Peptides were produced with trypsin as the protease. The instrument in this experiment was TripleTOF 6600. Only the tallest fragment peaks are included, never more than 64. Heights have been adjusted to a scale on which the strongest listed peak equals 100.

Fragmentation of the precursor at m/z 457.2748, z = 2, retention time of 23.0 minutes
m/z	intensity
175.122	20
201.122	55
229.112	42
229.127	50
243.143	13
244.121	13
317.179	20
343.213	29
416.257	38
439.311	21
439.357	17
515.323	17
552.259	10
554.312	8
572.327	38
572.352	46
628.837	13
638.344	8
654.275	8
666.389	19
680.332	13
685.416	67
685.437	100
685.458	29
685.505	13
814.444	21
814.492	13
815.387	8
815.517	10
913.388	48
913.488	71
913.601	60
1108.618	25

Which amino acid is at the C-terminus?
Arginine, R.

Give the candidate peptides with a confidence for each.
VELGVLQR, confident

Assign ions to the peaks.
175.122 y1, 201.122 a2, 416.257 y3, 515.323 y4, 572.352 y5, 685.437 y6, 814.492 y7

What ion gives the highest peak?
Peak at m/z 685.437, assigned y6: the last 6 residues (LGVLQR), charge 1+.